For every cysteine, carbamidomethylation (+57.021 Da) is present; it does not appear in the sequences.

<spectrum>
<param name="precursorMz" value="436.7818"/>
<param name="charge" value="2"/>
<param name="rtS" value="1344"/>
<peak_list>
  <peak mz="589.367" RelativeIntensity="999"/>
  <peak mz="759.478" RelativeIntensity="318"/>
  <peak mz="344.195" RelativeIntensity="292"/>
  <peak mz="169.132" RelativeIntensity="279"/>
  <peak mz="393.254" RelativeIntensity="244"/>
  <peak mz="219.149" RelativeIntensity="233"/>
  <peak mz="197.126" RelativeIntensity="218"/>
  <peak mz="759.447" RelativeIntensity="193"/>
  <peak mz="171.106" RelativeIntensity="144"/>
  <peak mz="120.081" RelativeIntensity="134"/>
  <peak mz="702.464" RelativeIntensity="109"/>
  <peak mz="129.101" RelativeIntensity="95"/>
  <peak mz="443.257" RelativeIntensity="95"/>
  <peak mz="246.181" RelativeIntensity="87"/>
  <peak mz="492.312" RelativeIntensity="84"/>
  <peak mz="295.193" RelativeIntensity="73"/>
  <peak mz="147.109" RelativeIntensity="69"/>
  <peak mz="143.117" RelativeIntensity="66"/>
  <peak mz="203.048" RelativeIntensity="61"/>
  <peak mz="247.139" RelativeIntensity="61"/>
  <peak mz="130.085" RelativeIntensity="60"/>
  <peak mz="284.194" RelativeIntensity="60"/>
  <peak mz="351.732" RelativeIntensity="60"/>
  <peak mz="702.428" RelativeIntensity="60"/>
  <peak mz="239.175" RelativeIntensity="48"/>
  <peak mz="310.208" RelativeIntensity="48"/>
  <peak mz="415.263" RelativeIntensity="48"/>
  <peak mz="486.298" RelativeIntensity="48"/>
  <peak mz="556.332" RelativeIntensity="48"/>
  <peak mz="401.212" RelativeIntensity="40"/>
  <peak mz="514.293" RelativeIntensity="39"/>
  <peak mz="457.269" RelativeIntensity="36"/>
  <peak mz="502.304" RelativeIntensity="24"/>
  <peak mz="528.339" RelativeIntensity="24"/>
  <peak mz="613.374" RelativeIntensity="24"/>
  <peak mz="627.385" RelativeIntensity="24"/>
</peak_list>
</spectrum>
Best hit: LGLPVFVK
Chance of being right: 0.99
Mods: none
Monoisotopic mass: 871.5531 Da
Mass error: -4.7 ppm
Cleavages seen: 7 of 7
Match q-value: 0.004
Neutral mass: 871.549 Da
Residues the ladder does not order: none
Identified fragments: 120.081 -> Imm-F | 129.101 -> y1-H2O | 130.085 -> y1-NH3 | 143.117 -> a2 | 147.109 -> y1 | 169.132 -> int(PV-CO) | 197.126 -> int(PV) | 219.149 -> int(VF-CO) | 246.181 -> y2 | 247.139 -> int(VF) | 284.194 -> b3 | 295.193 -> y5^2+ | 310.208 -> int(LPV) | 344.195 -> int(PVF) | 351.732 -> y6^2+ | 393.254 -> y3 | 492.312 -> y4 | 589.367 -> y5 | 627.385 -> b6 | 702.464 -> y6 | 759.478 -> y7

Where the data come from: The study checks expression of a recombinant fusion protein (MPB70 C-terminal region with the SARS-CoV-2 spike receptor-binding domain) in Mycobacterium bovis BCG. Culture filtrate and cell lysate of parental BCG and recombinant BCG 70C-RBD were separated by SDS-PAGE, and bands near 40 and 60 kDa were analysed by LC-MS/MS. Digest: trypsin. The mass spectrometer was TripleTOF 5600.